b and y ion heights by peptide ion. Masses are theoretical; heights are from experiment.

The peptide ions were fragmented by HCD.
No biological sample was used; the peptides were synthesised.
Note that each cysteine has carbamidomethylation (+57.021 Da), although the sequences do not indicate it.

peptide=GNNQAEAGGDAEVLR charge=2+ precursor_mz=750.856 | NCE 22
- 172.07 | 4 b2;
- 175.12 | 11 y1;
- 286.11 | 7 b3;
- 288.20 | 14 y2;
- 387.27 | 11 y3;
- 414.17 | 20 b4;
- 485.21 | 22 b5;
- 516.31 | 7 y4;
- 587.35 | 11 y5;
- 608.30 | 8 y12 2+;
- 614.25 | 20 b6;
- 665.32 | 27 y13 2+;
- 685.29 | 20 b7;
- 702.38 | 7 y6;
- 722.34 | 2 y14 2+;
- 759.40 | 25 y7;
- 799.33 | 2 b9;
- 816.42 | 100 y8;
- 887.46 | 93 y9;
- 914.36 | 3 b10;
- 985.40 | 2 b11;
- 1016.50 | 78 y10;
- 1087.54 | 68 y11;
- 1114.44 | 5 b12;
- 1213.51 | 5 b13;
- 1215.60 | 10 y12;
- 1326.59 | 5 b14;
- 1329.64 | 1 y13

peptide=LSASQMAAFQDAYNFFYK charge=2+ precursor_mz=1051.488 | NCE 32
- 147.11 | 64 y1;
- 201.12 | 50 b2;
- 272.16 | 21 b3;
- 310.18 | 97 y2;
- 359.19 | 32 b4;
- 457.24 | 88 y3;
- 487.25 | 18 b5;
- 604.31 | 72 y4;
- 618.29 | 28 b6;
- 718.36 | 100 y5;
- 881.42 | 61 y6;
- 952.46 | 64 y7;
- 1067.48 | 73 y8;
- 1195.54 | 57 y9;
- 1342.61 | 83 y10;
- 1413.65 | 70 y11;
- 1484.68 | 70 y12;
- 1615.72 | 25 y13

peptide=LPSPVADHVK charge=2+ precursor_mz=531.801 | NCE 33
- 147.11 | 25 y1;
- 211.14 | 20 b2;
- 246.18 | 8 y2;
- 298.18 | 11 b3;
- 334.69 | 1 y6 2+;
- 383.22 | 72 y7 2+;
- 409.21 | 4 b8 2+;
- 426.73 | 16 y8 2+;
- 475.26 | 32 y9 2+;
- 498.27 | 9 y4;
- 569.30 | 28 y5;
- 668.37 | 20 y6;
- 680.36 | 4 b7;
- 765.43 | 100 y7;
- 817.42 | 5 b8;
- 852.46 | 64 y8;
- 916.49 | 3 b9;
- 949.51 | 21 y9